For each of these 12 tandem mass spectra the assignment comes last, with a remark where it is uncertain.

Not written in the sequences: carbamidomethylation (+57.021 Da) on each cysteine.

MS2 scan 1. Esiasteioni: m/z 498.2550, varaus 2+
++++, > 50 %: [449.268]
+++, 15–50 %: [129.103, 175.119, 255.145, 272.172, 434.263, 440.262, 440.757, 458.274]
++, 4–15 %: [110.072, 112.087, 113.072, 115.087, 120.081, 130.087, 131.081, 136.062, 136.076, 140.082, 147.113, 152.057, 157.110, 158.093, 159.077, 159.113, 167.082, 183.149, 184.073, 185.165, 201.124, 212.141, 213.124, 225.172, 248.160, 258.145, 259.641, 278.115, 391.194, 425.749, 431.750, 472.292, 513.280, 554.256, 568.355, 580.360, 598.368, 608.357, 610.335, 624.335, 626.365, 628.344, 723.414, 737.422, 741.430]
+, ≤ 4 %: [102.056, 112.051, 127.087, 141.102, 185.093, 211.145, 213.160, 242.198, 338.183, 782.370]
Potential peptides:
1) RISS[Phospho]SLPR, probability 0.70
2) RIS[Phospho]SSLPR, probability 0.20
3) RISSS[Phospho]LPR, probability 0.10
The peaks do not settle the modification site.
Identified fragments, assuming the first:
mz,ion
449.268,p-H3PO4++
255.145,y2-NH3+
175.119,y1+
272.172,y2+
112.087,imm R-NH3
626.365,b6-H3PO4+
157.110,y1-H2O+
158.093,y1-NH3+
472.292,y4+
628.344,y6-H3PO4+
513.280,b5-H3PO4+
741.430,y7-H3PO4+
723.414,b7-H3PO4+
242.198,a2+

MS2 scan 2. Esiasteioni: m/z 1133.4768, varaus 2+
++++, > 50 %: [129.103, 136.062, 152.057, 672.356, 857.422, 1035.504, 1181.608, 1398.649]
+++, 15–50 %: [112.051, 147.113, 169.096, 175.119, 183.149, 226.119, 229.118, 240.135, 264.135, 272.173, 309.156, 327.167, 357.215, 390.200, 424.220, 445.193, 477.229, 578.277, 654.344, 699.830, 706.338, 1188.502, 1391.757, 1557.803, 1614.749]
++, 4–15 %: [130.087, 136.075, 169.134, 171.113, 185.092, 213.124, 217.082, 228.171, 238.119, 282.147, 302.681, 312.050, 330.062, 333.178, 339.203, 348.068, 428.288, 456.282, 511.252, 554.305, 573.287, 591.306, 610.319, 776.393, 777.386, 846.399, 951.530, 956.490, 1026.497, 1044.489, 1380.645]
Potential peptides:
1) KVEVSEPLS[Phospho]GSES[Phospho]AGATSGGEK, probability 0.55
2) KVEVSEPLSGS[Phospho]ES[Phospho]AGATSGGEK, probability 0.40
The peaks do not settle the modification site.
Identified fragments, assuming the first:
mz,ion
129.103,y1-H2O+
672.356,b6+
477.229,y5+
390.200,y4+
357.215,b3+
578.277,y6+
654.344,b6-H2O+
445.193,internal EVSE
706.338,y8+
147.113,y1+
456.282,b4+
339.203,b3-H2O+
428.288,a4+
130.087,y1-NH3+
846.399,y10-H3PO4+
228.171,b2+
333.178,y3+

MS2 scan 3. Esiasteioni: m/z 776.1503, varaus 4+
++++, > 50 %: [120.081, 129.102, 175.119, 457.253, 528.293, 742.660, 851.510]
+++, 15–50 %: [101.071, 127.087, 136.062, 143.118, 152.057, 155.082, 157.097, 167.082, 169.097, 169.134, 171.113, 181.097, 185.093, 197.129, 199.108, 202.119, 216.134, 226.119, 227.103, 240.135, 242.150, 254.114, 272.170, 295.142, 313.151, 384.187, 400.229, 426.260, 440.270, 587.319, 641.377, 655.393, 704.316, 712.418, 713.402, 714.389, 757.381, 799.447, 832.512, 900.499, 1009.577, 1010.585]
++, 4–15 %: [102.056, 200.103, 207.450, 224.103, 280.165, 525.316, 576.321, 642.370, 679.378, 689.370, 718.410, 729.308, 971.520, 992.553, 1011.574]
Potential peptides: no reliable match

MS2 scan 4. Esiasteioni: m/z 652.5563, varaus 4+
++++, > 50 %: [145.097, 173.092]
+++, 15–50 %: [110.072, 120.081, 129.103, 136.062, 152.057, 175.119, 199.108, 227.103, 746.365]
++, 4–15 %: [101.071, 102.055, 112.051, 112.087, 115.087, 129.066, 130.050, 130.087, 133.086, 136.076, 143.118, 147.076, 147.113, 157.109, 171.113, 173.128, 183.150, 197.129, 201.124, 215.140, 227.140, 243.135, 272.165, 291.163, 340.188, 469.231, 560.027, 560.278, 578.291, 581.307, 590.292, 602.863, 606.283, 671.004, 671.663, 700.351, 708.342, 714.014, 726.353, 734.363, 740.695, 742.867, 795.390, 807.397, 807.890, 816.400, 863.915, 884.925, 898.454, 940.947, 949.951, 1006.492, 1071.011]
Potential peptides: no peptide assigned

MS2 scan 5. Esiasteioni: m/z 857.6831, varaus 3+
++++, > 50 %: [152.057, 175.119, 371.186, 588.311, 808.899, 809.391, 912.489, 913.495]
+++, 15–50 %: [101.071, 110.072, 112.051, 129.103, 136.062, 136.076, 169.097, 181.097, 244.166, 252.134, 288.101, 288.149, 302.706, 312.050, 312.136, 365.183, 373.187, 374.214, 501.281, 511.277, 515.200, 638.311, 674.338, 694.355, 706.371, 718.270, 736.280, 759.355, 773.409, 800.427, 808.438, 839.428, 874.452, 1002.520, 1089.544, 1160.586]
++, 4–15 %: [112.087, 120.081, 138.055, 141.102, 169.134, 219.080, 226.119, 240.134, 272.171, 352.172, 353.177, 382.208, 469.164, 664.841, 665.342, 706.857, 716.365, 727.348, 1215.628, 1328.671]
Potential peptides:
1) RMT[Phospho]PST[Phospho]PMT[Phospho]PAASQTVYHQAR, probability 0.65
2) RMT[Phospho]PS[Phospho]TPMT[Phospho]PAASQTVYHQAR, probability 0.30
The peaks do not settle the modification site.
Identified fragments, assuming the first:
mz,ion
371.186,b3-H3PO4+
175.119,y1+
136.062,b2-NH3++
288.149,b2+
674.338,y5+
1089.544,y9+
736.280,b6-H3PO4+
874.452,y7+
511.277,y4+
1160.586,y10+
773.409,y6+
110.072,imm H
101.071,imm Q
136.076,imm Y
1002.520,y8+
374.214,y3+
469.164,b3+
112.087,imm R-NH3
665.342,y12++ isotope
240.134,internal PAA
664.841,y12++
1328.671,y12+

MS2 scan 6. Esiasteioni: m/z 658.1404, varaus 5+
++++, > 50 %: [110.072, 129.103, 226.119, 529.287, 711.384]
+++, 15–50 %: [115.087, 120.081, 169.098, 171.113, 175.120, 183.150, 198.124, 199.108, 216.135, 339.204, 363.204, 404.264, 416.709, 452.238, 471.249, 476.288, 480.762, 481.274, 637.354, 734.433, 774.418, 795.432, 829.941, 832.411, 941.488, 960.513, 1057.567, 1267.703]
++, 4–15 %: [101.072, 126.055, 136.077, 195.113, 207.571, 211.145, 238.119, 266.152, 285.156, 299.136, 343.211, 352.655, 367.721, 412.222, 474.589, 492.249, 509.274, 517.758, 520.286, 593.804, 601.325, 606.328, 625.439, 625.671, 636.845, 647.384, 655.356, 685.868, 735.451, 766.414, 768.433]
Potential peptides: no peptide assigned

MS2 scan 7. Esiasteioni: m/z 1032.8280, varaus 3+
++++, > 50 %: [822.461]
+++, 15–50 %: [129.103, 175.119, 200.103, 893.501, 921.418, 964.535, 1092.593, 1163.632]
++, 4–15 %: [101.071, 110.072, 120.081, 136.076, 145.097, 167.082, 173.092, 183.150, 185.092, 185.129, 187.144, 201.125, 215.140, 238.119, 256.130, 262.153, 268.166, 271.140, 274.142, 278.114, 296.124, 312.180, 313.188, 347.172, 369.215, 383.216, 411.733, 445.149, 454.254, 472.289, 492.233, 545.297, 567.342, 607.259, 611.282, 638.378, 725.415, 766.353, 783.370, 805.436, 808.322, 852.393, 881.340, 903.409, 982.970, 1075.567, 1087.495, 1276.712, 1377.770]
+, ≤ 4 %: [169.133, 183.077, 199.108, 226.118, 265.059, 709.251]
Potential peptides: none found

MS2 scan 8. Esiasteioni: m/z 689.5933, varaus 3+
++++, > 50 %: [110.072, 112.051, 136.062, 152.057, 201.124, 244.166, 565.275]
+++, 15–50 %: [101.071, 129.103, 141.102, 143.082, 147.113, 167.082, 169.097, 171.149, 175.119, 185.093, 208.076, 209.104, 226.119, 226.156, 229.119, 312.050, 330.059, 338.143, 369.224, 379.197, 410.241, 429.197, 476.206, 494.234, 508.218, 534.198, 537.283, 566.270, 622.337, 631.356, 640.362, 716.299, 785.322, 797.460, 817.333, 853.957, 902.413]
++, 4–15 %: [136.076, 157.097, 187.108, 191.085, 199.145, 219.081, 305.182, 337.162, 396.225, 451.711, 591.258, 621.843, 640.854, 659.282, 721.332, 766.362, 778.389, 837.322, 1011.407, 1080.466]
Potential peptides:
1) DIQHAPGS[Phospho]NPSS[Phospho]GFST[Phospho]PK, probability 0.55
2) DIQHAPGS[Phospho]NPSS[Phospho]GFS[Phospho]TPK, probability 0.20
3) DIQHAPGS[Phospho]NPS[Phospho]SGFST[Phospho]PK, probability 0.15
The peaks do not settle the modification site.
Identified fragments, assuming the first:
mz,ion
244.166,y2+
565.275,b5+
201.124,a2+
110.072,imm H
129.103,y1-H2O+
902.413,b9-H3PO4+
101.071,imm Q
494.234,b4+
785.322,y7-H3PO4+
226.156,y2-H2O+
147.113,y1+
566.270,b5+ isotope
226.119,internal APG
716.299,y6+
537.283,a5+
534.198,y9++
229.119,b2+
451.711,b9-H3PO4++
337.162,internal QHA
659.282,y5+

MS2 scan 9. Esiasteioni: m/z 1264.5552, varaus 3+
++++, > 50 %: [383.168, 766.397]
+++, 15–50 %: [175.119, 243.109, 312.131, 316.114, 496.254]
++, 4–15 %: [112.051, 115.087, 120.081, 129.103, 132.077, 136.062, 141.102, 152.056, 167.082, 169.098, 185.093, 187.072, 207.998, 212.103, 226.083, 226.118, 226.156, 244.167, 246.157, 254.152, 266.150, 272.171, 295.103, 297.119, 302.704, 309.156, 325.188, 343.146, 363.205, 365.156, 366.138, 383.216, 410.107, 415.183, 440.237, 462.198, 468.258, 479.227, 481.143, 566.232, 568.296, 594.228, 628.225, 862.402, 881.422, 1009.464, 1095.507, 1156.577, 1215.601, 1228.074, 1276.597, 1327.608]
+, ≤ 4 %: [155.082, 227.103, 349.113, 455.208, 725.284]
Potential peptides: no peptide assigned

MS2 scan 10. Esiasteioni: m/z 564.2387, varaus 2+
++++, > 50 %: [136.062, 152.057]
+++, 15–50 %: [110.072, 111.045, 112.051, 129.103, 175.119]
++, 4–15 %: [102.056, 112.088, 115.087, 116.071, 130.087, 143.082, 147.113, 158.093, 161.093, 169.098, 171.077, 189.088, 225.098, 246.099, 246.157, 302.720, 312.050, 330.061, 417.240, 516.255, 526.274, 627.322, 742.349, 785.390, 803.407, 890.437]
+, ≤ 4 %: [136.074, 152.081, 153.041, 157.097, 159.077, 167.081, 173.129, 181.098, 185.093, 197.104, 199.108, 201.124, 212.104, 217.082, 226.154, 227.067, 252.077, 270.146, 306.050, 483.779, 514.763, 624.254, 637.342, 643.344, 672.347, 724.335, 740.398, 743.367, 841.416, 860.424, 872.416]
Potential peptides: not identified

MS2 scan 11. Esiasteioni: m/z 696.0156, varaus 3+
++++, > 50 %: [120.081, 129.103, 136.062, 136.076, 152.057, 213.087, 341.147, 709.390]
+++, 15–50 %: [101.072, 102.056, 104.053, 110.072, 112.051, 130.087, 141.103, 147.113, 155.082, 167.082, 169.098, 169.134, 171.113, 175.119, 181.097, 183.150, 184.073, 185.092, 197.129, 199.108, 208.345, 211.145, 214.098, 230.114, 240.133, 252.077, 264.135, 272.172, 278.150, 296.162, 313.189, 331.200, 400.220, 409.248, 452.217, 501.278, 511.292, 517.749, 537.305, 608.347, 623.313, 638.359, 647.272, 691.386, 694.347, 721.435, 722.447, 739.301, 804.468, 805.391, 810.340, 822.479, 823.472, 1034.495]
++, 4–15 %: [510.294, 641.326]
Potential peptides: no peptide assigned

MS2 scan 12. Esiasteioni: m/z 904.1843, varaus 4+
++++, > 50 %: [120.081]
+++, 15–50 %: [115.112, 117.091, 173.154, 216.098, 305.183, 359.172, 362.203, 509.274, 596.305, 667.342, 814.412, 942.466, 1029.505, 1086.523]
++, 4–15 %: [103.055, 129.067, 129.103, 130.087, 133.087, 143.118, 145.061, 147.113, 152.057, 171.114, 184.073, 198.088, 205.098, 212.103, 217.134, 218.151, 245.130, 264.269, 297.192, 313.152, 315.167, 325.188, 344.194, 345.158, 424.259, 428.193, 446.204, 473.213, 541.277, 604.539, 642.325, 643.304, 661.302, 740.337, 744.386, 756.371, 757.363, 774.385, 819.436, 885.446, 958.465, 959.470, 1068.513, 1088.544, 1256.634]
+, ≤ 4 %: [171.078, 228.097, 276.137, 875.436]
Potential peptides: no confident match

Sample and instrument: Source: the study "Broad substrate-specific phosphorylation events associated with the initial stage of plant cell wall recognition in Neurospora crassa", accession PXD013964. In terms of species, the sample is from Neurospora crassa. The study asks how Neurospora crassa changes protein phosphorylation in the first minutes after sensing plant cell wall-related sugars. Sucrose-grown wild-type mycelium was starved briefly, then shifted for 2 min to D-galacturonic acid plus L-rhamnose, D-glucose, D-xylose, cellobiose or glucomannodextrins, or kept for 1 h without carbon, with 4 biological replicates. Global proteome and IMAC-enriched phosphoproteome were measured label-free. The instrument was Q Exactive.